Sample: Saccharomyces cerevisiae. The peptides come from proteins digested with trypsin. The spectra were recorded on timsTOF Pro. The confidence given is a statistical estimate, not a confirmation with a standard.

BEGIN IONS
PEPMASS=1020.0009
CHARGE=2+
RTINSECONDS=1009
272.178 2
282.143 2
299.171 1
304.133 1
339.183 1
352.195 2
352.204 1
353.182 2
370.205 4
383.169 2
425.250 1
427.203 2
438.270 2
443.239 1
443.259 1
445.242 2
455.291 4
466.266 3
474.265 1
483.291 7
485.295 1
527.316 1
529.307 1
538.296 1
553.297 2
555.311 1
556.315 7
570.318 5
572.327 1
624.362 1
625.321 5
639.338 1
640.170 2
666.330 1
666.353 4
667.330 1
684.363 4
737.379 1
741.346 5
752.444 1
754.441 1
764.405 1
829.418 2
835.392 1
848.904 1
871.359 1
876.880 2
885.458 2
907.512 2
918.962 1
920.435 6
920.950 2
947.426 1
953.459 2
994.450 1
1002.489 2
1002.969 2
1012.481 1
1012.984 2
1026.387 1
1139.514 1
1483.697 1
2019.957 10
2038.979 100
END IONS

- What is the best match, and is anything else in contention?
  QAVAISNPDNEAGFSSIYR
Match confidence: very likely, 90%

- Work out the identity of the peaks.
  y4 = 538.30, y5 = 625.32, y7 = 829.42, y15++ = 835.39, y17++ = 920.44, b3 = 299.17, b4 = 370.21, b5 = 483.29, b6 = 570.32, b7 = 684.36, b11 = 1139.51, y9-NH3 = 1012.48, b3-NH3 = 282.14, b4-H2O = 352.20, b4-NH3 = 353.18, b5-NH3 = 466.27, b6-NH3 = 553.30, b7-H2O = 666.35, b7-NH3 = 667.33, b8-NH3 = 764.41, b15-H2O = 1483.70, prec = 2038.98